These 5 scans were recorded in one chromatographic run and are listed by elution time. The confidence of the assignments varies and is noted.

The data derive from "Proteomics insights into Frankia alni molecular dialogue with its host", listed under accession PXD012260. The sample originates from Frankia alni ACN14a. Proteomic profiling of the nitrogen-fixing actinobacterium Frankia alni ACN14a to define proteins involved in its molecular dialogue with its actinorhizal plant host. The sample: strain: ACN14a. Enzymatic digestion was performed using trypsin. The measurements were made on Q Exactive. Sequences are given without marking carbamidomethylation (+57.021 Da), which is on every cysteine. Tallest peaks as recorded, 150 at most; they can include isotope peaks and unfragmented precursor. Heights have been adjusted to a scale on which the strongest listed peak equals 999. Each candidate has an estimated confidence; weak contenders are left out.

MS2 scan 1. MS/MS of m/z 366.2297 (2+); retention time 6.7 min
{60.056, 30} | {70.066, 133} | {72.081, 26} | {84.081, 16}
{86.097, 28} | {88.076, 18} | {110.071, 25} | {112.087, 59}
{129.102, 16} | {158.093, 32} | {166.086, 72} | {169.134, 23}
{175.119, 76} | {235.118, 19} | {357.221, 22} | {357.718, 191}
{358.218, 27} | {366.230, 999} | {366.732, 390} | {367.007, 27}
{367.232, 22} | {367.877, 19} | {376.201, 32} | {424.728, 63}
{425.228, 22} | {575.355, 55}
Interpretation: unknown

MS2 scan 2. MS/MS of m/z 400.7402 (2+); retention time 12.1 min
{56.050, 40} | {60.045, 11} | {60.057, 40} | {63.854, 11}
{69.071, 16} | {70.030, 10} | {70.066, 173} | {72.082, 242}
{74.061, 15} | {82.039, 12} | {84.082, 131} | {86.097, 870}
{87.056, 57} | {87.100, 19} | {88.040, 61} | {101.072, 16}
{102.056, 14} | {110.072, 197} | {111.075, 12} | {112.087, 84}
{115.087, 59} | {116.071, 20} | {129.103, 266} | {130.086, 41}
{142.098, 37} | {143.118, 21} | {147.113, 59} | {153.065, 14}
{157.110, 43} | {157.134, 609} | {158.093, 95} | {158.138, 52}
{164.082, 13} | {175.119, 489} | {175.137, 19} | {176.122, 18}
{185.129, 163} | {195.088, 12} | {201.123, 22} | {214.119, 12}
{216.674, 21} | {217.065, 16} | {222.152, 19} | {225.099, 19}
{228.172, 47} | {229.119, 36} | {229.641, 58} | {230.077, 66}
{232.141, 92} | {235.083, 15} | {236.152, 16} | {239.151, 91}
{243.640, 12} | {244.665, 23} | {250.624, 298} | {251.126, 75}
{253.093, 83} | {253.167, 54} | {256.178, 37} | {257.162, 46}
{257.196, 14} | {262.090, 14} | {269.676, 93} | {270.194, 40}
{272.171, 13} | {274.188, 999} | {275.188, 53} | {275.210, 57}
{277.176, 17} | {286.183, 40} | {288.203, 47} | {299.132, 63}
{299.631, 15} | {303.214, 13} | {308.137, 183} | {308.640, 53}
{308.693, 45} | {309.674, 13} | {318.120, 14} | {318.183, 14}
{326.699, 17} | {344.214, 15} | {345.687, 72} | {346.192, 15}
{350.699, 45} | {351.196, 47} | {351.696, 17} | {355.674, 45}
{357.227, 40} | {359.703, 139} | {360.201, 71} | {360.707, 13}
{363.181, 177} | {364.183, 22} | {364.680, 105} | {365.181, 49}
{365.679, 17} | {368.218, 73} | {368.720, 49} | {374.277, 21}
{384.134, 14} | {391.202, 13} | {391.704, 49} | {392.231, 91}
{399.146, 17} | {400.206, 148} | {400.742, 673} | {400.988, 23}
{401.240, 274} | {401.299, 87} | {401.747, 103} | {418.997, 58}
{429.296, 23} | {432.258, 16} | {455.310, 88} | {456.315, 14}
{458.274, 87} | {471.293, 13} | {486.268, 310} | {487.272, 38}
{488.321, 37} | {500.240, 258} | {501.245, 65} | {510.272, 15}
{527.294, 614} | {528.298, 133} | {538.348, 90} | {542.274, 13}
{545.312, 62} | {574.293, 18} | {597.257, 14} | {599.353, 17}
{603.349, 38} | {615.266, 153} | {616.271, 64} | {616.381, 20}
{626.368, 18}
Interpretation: not identified

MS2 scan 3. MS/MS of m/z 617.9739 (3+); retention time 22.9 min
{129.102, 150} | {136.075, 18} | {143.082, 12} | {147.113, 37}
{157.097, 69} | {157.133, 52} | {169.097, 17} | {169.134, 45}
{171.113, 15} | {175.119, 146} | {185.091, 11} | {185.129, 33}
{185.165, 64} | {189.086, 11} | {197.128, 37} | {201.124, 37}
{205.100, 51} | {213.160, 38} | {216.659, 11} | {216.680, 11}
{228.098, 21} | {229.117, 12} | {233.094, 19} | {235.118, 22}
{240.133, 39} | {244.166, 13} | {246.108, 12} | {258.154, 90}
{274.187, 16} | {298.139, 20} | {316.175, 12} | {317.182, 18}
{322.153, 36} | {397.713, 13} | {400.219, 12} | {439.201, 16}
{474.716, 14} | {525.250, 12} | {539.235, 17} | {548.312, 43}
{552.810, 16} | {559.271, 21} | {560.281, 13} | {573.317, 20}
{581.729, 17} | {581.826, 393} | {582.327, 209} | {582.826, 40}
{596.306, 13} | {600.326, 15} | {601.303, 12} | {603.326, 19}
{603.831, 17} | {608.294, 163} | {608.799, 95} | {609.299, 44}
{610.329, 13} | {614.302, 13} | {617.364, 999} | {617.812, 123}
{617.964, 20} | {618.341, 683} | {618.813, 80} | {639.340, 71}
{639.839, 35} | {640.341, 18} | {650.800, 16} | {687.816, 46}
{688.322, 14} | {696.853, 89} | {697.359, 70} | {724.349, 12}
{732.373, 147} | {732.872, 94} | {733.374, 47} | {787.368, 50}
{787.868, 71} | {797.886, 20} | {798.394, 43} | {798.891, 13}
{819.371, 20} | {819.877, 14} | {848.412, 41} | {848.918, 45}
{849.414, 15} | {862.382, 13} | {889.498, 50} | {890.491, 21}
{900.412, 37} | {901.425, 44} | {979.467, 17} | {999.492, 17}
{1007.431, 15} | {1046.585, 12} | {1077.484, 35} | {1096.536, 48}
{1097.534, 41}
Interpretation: GVTMADDPVTAHRPAGTR
Est. probability: 90%
Close rivals: nothing close
Chemical formula: C76H126N26O26S; Mass error: -3.2 ppm; Order not shown by the fragments: G1-V2, P8-T17
Ions assigned: 129.102 [a2] | 157.097 [b2] | 169.097 [PA internal] | 169.134 [PV-CO internal] | 175.119 [y1] | 197.128 [PV internal] | 201.124 [VT internal] | 205.100 [TM-CO internal] | 233.094 [TM internal] | 240.133 [b3-H2O] | 258.154 [y2-H2O] | 573.317 [y11-NH3²⁺] | 581.826 [y11²⁺] | 582.327 [y11²⁺ isotope] | 582.826 [y11²⁺ 2nd isotope] | 639.340 [y12²⁺] | 639.839 [y12²⁺ isotope] | 640.341 [y12²⁺ 2nd isotope] | 696.853 [y13²⁺] | 697.359 [y13²⁺ isotope] | 732.373 [y14²⁺] | 732.872 [y14²⁺ isotope] | 733.374 [y14²⁺ 2nd isotope] | 797.886 [y15²⁺] | 848.412 [y16²⁺] | 848.918 [y16²⁺ isotope] | 849.414 [y16²⁺ 2nd isotope]

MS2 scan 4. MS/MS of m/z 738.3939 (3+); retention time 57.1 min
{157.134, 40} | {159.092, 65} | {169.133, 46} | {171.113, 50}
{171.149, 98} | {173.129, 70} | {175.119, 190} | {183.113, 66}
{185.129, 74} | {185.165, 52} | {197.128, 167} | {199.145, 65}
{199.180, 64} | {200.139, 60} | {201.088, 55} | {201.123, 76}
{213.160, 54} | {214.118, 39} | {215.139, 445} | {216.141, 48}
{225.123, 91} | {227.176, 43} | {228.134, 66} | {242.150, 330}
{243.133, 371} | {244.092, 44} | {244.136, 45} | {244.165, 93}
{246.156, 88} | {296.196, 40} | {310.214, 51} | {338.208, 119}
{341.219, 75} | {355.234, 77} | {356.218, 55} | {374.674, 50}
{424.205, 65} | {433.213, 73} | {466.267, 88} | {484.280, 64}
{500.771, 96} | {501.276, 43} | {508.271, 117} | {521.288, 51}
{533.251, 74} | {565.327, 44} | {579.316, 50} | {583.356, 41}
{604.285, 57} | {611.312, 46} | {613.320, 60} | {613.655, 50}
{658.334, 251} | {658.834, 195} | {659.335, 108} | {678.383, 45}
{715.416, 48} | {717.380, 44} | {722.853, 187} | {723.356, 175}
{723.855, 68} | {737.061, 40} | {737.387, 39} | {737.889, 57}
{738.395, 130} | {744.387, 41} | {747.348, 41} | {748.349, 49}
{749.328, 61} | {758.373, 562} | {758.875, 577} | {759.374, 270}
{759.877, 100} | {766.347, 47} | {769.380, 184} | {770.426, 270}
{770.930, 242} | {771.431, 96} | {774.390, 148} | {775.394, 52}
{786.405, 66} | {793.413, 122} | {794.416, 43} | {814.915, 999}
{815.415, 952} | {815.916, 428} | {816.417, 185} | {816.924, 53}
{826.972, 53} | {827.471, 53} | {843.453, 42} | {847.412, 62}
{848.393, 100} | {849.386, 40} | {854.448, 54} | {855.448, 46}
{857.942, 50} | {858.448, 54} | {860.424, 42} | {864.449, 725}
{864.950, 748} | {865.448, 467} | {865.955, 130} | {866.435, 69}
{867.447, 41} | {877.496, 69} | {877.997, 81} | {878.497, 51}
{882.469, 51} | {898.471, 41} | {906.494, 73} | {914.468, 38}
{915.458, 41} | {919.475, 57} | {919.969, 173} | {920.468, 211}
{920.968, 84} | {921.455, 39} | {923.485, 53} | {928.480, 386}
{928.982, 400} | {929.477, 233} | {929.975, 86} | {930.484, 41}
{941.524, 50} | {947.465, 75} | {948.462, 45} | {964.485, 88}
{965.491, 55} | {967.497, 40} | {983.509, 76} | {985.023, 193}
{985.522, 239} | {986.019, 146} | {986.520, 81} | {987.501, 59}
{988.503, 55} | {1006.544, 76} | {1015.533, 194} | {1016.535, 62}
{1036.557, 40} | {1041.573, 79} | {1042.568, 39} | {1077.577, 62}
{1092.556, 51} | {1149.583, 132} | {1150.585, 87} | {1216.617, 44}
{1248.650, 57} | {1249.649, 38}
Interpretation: unassigned
A peptide near this m/z would explain some peaks: QEGNHTVVVVGGEIDVYTAPK (3+), giving 244.165 [y2] | 579.316 [y5] | 678.383 [y6] | 766.347 [b7] | 793.413 [y7] | 906.494 [y8] | 964.485 [b9] | 1092.556 [y10] | 1149.583 [y11] | 1248.650 [y12]

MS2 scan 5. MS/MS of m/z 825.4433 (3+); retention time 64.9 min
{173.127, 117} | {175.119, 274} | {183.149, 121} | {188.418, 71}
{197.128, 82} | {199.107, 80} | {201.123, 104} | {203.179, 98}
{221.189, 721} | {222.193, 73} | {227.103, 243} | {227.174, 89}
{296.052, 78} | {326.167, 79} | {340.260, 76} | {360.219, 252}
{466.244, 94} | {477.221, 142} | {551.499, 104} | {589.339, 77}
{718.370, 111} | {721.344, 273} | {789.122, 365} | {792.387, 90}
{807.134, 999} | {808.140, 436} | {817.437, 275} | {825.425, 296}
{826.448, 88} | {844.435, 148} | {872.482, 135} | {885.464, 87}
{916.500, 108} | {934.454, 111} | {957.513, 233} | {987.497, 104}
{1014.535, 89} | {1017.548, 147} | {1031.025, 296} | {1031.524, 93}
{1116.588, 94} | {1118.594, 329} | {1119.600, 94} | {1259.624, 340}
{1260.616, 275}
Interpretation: RMVESLQISAQLTTVVEVDVTR
Est. probability: 90%
Close rivals: nothing close
Chemical formula: C105H184N30O36S; Mass error: -5.2 ppm; Order not shown by the fragments: R1-Q7, S9-L12, V18-T21
Ions assigned: 175.119 [y1] | 589.339 [y5] | 718.370 [y6] | 817.437 [y7] | 844.435 [b7] | 916.500 [y8] | 957.513 [b8] | 1017.548 [y9] | 1118.594 [y10] | 1119.600 [y10 isotope]